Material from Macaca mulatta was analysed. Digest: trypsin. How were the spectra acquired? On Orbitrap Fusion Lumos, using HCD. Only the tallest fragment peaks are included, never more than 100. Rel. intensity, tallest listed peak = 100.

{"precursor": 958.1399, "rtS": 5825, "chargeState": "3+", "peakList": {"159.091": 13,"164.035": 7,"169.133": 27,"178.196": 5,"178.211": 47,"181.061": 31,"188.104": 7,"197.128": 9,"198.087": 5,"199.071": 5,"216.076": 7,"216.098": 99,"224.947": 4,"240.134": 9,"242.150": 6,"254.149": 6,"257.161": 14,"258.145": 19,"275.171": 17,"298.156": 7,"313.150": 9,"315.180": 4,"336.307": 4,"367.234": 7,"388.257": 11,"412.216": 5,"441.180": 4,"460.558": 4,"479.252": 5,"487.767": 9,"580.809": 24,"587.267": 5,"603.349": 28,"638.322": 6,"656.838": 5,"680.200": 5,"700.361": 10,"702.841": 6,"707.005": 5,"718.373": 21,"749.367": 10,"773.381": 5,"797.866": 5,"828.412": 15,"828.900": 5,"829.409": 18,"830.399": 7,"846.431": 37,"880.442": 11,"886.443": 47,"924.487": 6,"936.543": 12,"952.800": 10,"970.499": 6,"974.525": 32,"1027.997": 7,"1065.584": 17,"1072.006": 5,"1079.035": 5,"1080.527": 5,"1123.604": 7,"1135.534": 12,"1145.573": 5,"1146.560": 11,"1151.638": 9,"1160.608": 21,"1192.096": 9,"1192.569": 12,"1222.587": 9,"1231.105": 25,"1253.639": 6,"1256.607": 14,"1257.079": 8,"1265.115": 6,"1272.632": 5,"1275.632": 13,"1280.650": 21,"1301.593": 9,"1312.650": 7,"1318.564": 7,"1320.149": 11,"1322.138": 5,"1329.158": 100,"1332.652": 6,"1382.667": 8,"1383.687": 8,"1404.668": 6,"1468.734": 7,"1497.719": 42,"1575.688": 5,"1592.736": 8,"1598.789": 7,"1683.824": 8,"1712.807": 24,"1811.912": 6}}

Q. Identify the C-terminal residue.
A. K = lysine.

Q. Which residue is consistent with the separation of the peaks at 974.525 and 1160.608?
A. The separation is 186.083, consistent with tryptophan (W) at residue mass 186.079.

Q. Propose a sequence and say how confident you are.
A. SQPVGLWRQVEGMEDWKQDSQLQK, very strong, 99%

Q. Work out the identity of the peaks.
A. 159.091 is Imm-W, 169.133 is int PV-CO, 188.104 is a_2, 197.128 is int PV, 198.087 is b_2-H2O, 199.071 is b_2-NH3, 216.098 is b_2, 242.150 is int QL, 254.149 is int PVG, 257.161 is y_2-H2O, 258.145 is y_2-NH3, 275.171 is y_2, 313.150 is b_3, 315.180 is int WK, 367.234 is int PVGL, 388.257 is y_3, 412.216 is b_4, 479.252 is y_8-NH3++, 487.767 is y_8++, 580.809 is y_9++, 603.349 is y_5, 638.322 is y_10++, 700.361 is y_6-H2O, 702.841 is y_11++, 718.373 is y_6, 828.412 is y_7-H2O, 829.409 is y_7-NH3, 846.431 is y_7, 886.443 is y_22+++, 974.525 is y_8, 1135.534 is b_19++, 1151.638 is b_10, 1160.608 is y_9, 1222.587 is y_20-NH3++, 1231.105 is y_20++, 1275.632 is y_10, 1320.149 is y_22-H2O++, 1329.158 is y_22++, 1404.668 is y_11, 1468.734 is b_13, 1592.736 is y_13, 1712.807 is b_15